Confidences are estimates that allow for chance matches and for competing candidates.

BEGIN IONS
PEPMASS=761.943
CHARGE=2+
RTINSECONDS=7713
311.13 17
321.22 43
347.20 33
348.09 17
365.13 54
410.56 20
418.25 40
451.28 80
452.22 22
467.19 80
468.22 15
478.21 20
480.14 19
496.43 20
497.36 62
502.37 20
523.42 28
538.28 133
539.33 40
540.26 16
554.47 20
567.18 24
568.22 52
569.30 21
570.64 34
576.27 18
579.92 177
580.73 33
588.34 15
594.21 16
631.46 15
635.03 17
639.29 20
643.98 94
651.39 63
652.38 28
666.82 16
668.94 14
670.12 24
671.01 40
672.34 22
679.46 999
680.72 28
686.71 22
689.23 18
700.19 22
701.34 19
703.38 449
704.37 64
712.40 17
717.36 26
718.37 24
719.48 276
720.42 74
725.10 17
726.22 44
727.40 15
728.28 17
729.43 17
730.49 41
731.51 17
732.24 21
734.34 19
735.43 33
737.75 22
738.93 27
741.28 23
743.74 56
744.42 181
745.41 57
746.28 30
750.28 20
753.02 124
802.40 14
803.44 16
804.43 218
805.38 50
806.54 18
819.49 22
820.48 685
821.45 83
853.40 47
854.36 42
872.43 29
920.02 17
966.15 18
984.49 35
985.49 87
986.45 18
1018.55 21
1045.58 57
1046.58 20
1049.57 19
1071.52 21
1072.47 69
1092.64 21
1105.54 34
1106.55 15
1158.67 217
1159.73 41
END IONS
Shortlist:
  (tmtpro)-ISTITPQIQAF [confident]
Formula: C64[13C]7H116N14[15N]2O20; Theoretical neutral mass: 1521.8727 Da; Share of listed intensity explained: 41%; Bond coverage: 6 of 10; Observed mass: 1521.871 Da; Termini: one end was not made by the enzyme; Order taken from the database: T3-I4, P6-Q7, Q9-F11
Peak assignments: y3-H2O at 347.20, y3 at 365.13, b1 at 418.25, y4 at 478.21, y6 at 703.38, y6 iso1 at 704.37, b4 at 719.48, b4 iso1 at 720.42, precursor-H2O++ at 753.02, y7 at 804.43, y7 iso1 at 805.38, b5 at 820.48, b5 iso1 at 821.45, y9 at 1018.55, b7 at 1045.58, b7 iso1 at 1046.58, y10 at 1105.54, y10 iso1 at 1106.55, b8 at 1158.67, b8 iso1 at 1159.73

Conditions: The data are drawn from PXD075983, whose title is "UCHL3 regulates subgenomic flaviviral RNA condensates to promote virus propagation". The biological material was derived from Homo sapiens. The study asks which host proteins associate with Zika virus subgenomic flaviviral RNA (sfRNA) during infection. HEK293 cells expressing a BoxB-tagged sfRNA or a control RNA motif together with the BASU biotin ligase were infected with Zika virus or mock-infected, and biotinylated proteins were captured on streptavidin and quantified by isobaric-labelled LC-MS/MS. Proteins were digested with trypsin. The fragmentation method was CID, and the measurements were made on Q Exactive HF. Low-resolution MS/MS; allow 0.5 m/z on fragment masses.